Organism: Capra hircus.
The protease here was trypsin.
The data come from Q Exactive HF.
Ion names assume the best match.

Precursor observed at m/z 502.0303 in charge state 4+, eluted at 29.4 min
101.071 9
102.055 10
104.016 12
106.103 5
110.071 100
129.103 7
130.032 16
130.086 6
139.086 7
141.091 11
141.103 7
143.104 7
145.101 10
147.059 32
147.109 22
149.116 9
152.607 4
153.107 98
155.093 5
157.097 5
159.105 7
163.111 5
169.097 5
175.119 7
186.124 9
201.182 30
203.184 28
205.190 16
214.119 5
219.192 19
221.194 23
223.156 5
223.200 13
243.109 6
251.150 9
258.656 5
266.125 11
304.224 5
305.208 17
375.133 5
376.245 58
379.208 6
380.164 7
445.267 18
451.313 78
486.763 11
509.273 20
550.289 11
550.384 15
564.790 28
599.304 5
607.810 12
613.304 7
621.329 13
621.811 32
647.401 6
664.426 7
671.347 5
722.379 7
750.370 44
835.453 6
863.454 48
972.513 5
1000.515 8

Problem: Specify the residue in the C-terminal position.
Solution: K, that is, lysine.

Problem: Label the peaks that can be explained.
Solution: 110.07 = Imm-H, 451.31 = y1, 376.25 = b1, 863.45 = b5, 750.37 = b4, 621.81 = b8²⁺, 564.79 = b7²⁺, 550.38 = y2, 621.33 = b3, 266.13 = int. HQ, 550.29 = b2, 102.06 = Imm-E, 101.07 = Imm-Q, 251.15 = int. LH, 186.12 = int. NV-CO, 1000.52 = b6, 664.43 = y3, 613.30 = b8-NH3²⁺, 722.38 = a4, 380.16 = int. HQN, 379.21 = int. LHQ, 647.40 = y3-NH3, 243.11 = int. QN, 375.13 = int. C[Propionamide]AE, 223.16 = int. LH-CO, 214.12 = int. NV, 671.35 = b9²⁺, 972.51 = a6

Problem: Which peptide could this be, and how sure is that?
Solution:
- [iTRAQ8plex]-AC[Propionamide]AELHQNVNVK[iTRAQ8plex] | probable

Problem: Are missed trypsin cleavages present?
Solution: No, none.

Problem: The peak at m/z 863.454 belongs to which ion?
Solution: The ion observed at m/z 863.454 is b5. It represents the first 5 residues (ACAEL), charge 1+.

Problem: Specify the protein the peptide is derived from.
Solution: Vacuolar protein sorting-associated protein 35 (VPS35, A0A452G510), residues 285 to 296; it is shared, with other genes numbering 1.